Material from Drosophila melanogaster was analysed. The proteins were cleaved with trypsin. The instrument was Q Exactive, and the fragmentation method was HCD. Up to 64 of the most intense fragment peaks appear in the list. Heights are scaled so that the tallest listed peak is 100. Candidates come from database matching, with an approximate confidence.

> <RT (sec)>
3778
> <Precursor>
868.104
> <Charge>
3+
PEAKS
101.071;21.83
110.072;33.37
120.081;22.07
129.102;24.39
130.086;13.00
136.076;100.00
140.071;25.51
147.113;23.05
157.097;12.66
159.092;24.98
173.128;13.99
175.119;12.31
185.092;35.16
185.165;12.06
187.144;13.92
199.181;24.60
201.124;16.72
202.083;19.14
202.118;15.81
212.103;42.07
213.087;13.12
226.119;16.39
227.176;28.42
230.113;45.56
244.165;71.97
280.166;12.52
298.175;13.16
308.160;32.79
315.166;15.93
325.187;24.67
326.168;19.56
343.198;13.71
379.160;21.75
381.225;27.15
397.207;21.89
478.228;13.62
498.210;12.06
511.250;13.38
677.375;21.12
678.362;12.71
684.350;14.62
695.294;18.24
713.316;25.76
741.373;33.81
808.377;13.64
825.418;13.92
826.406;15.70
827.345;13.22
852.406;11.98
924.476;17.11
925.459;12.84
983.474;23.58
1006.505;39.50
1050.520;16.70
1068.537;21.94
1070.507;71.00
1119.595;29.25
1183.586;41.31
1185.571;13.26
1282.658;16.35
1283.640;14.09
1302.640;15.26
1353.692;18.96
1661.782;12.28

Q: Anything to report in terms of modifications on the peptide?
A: Yes, the following: oxidation on M21.

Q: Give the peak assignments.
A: y1+ +K 147.113 | y2+ +P 244.165 | y3+ +H 381.225 | y6+ +GM[Oxidation]V 684.350 | y7+ +G 741.373 | y9+ +NQ 983.474 | y10+ +S 1070.507 | y11+ +L 1183.586 | y12+ +V 1282.658 | y13+ +A 1353.692 | b2+ +QT 230.113 | b3+ +I 343.198 | y1-H2O+ 129.102 | y1-NH3+ 130.086 | y7-CH4SO+ 677.375 | y8-NH3+ 852.406 | y10-CH4SO+ 1006.505 | y11-CH4SO+ 1119.595 | b2-H2O+ 212.103 | b2-NH3+ 213.087 | b3-H2O+ 325.187 | b3-NH3+ 326.168 | b4-NH3+ 397.207 | b5-H2O+ 511.250 | b7-NH3+ 713.316 | b8-H2O+ 825.418 | b9-H2O+ 924.476 | b9-NH3+ 925.459 | b11-H2O+ 1068.537 | b13-H2O+ 1302.640 | a1+ 101.071 | a2+ 202.118 | internal VG 157.097 | internal SL-CO 173.128 | internal SL 201.124 | internal NS 202.083 | internal NSL 315.166 | internal GSYA 379.160 | imm H 110.072 | imm Y 136.076

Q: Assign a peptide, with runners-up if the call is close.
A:
- QTIADNSLVGSYAVLSNQGGM[Oxidation]VHPK 0.99

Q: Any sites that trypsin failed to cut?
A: No, none.

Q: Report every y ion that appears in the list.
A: y1, y2, y3, y6, y7, y9, y10, y11, y12 and y13.